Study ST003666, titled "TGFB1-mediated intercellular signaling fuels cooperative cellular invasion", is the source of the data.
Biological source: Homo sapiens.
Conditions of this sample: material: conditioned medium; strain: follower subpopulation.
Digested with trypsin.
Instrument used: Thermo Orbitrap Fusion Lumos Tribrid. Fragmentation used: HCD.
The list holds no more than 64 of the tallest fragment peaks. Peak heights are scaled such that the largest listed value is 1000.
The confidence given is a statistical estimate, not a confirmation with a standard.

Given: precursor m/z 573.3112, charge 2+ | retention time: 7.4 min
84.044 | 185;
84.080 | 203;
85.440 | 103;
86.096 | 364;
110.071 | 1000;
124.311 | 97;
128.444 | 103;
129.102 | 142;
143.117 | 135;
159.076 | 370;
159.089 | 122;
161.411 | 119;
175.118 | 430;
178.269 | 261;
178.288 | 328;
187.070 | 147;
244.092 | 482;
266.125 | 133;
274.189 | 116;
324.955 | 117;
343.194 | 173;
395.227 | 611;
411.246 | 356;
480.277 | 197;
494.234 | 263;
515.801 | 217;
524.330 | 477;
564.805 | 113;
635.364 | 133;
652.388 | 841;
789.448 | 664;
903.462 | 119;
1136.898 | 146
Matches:
1) DAGLHQLHVR | firm, 99%
Modified residues: none
Chemical formula: C49H80N18O14
Calculated mass: 1144.6101 Da
Error: -2.0 ppm
Intensity explained: 77%
Backbone bonds with an ion: 9 of 9
Species: Homo sapiens
Observed mass: 1144.608 Da
Assignments:
175.12: y1+
274.19: y2+
411.25: y3+
524.33: y4+
652.39: y5+
789.45: y6+
395.23: y6++
480.28: y8++
515.80: y9++
187.07: b2+
244.09: b3+
494.23: b5+
635.36: y5-NH3+
159.08: a2+
564.81: p-NH3++
266.13: internal-HQ
84.04: Imm-Q-NH3
86.10: Imm-L/I
110.07: Imm-H